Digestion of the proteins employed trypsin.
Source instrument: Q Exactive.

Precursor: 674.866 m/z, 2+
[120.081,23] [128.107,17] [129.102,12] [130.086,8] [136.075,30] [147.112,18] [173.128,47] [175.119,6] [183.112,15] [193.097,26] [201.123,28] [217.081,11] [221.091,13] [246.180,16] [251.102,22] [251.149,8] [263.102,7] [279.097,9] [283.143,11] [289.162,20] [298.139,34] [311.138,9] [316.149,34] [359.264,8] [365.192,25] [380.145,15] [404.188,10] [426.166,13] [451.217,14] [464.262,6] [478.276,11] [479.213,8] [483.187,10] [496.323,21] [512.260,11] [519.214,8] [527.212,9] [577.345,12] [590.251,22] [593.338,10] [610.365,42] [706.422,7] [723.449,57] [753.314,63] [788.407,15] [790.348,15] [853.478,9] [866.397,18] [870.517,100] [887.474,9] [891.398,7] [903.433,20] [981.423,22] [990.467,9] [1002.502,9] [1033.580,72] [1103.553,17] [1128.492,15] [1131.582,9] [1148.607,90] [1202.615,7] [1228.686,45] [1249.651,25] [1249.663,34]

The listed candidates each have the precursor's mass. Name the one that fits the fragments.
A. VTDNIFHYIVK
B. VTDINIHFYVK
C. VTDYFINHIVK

C
Looking at matched b and y ions, we get 11 for A, 9 for B and 16 for C.

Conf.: high, 99%
Annotated peaks: 870.517 [y7+]; 1148.607 [y9+]; 1033.580 [y8+]; 723.449 [y6+]; 173.128 [a2+]; 610.365 [y5+]; 1249.663 [y10+]; 316.149 [b3+]; 298.139 [b3-H2O+]; 136.075 [Imm-Y]; 201.123 [b2+]; 365.192 [internal-INH]; 120.081 [Imm-F]; 251.102 [internal-DY-CO]; 496.323 [y4+]; 147.112 [y1+]; 1103.553 [b9+]; 246.180 [y2+]; 380.145 [internal-TDY]; 183.112 [b2-H2O+]; 451.217 [a4+]; 426.166 [internal-DYF]; 129.102 [y1-H2O+]; 217.081 [internal-TD]; 512.260 [internal-FINH]; 283.143 [internal-YF-CO]; 478.276 [internal-INHI]; 593.338 [y5-NH3+]; 1131.582 [y9-NH3+]; 279.097 [internal-DY]; 311.138 [internal-YF]; 990.467 [b8+]; 527.212 [internal-TDYF]; 359.264 [y3+]; 479.213 [b4+]; 130.086 [y1-NH3+]; 251.149 [internal-HI]; 706.422 [y6-NH3+]; 1202.615 [b10+]; 464.262 [internal-NHIV]